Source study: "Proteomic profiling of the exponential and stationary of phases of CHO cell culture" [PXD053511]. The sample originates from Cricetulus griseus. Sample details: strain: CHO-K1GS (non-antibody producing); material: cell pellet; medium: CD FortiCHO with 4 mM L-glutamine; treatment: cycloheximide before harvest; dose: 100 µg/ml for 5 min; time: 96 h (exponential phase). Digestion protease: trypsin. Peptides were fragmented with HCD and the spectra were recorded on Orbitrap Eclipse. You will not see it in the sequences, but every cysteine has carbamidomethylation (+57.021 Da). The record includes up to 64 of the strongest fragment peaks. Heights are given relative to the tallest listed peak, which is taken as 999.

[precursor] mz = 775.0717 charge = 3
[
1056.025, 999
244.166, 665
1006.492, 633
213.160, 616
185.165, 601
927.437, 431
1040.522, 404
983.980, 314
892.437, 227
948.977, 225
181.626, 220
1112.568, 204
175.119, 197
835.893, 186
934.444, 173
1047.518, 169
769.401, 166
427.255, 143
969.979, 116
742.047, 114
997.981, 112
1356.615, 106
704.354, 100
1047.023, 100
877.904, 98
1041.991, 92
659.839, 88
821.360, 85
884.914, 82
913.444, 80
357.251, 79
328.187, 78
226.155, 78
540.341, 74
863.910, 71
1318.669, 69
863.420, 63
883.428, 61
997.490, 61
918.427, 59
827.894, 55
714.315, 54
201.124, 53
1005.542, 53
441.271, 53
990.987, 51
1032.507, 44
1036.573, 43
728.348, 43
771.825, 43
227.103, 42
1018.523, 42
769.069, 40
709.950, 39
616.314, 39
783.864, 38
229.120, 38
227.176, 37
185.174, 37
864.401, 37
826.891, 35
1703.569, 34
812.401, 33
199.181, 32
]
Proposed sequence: VLVDILSQVPESMFQEILPK with a calcium ion in place of two protons (+37.947 Da); the site is not settled
Probability: 90%
Protein match: Myb-binding protein 1A isoform X3 (Mybbp1a, A0A9J7GDD4); Residues: 178-197; Species: Cricetulus griseus; Precursor neutral mass: 2322.193 Da
Fragment matches:
ion	m/z
y18^2+	1056.03
y2	244.17
y17^2+	1006.49
b2	213.16
a2	185.17
y15^2+	892.44
y16^2+	948.98
y19^2+	1112.57
y14^2+	835.89
y18-NH3^2+	1047.52
parent-NH3^3+	769.40
b4	427.26
y19^3+	742.05
y17-NH3^2+	997.98
y11	1356.62
y18^3+	704.35
y18-H2O^2+	1047.02
y3	357.25
internal LVD	328.19
y2-H2O	226.16
b5	540.34
b12	1318.67
y15-H2O^2+	883.43
y17-H2O^2+	997.49
internal LS	201.12
y8	1005.54
internal LVDI	441.27
y12^2+	728.35
parent-H2O^3+	769.07
y13-NH3^2+	783.86
internal DI	229.12
internal IL	227.18
y14-H2O^2+	826.89
internal IL-CO	199.18